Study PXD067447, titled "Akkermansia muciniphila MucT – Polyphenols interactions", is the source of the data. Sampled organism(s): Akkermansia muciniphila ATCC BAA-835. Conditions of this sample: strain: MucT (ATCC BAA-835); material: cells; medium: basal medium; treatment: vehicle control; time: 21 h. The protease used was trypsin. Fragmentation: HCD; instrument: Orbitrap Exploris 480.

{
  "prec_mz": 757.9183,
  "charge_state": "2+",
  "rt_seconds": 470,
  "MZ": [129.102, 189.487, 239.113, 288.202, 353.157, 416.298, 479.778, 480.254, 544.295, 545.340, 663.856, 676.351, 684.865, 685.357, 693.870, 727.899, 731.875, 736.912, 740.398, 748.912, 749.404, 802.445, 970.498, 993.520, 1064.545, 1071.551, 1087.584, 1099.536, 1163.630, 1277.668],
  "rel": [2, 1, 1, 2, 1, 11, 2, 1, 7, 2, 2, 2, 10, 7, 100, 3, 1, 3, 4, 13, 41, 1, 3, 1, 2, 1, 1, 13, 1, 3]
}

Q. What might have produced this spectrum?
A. KLGEERQEELRK
Posterior probability: 99%

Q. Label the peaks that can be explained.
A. y3 +LRK 416.298 | y4 +E 545.340 | y6 +QE 802.445 | y7^2 +R 479.778 | y8 +E 1087.584 | y8^2 544.295 | y11^2 +LGE 693.870 | b8 970.498 | b9 +E 1099.536 | b11^2 +LR 684.865 | y1-18 129.102 | y11-17^2 685.357 | b11-17^2 676.351 | parent-18^2 748.912 | parent-17^2 749.404
Apparently also in the isolation window: THNVAAQTTTMGKR, 2+, precursor 758.39. Ions: b2 239.113 | b3 353.157 | y9 993.520 | y10 1064.545 | y12 1277.668